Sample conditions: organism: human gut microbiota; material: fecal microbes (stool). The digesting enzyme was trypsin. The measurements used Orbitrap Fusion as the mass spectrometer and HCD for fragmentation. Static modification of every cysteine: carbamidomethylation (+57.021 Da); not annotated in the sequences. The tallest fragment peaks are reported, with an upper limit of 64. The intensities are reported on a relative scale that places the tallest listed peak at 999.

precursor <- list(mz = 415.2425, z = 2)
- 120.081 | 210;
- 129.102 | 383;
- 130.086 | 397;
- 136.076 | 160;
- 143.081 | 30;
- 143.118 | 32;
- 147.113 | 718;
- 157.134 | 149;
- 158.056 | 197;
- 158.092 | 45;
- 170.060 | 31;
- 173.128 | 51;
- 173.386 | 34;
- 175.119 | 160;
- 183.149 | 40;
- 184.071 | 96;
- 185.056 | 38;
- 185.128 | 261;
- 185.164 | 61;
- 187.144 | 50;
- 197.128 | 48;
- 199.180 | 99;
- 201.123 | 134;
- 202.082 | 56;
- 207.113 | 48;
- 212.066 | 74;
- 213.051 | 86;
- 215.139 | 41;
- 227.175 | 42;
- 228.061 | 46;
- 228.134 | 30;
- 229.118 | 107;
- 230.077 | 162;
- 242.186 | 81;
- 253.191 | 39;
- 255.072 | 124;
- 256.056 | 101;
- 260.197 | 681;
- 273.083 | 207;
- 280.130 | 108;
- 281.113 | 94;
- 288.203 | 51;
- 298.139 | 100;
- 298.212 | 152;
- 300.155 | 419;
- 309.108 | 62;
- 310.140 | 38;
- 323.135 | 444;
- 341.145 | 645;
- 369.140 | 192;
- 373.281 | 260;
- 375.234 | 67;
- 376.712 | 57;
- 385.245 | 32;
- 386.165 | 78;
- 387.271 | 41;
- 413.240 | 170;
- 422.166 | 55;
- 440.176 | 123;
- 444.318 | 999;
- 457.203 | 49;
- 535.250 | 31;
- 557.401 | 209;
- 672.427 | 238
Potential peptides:
1. (+43.01)-NDIALIK: less likely, 35%
2. (+43.01)-NDIALLK: less likely, 35%
3. other: less likely, 30%
Peak annotations (first sequence): 129.102 [y1-H2O] | 130.086 [y1-NH3] | 147.113 [y1] | 157.134 [internal-IA-CO] | 158.056 [b1] | 185.128 [internal-IA] | 199.180 [internal-LI-CO] | 201.123 [internal-DI-CO] | 227.175 [internal-LI] | 229.118 [internal-DI] | 242.186 [y2-H2O] | 255.072 [b2-H2O] | 256.056 [b2-NH3] | 260.197 [y2] | 273.083 [b2] | 298.212 [internal-IAL] | 300.155 [internal-DIA] | 369.140 [b3-NH3] | 373.281 [y3] | 386.165 [b3] | 413.240 [internal-DIAL] | 440.176 [b4-NH3] | 444.318 [y4] | 457.203 [b4] | 557.401 [y5] | 672.427 [y6]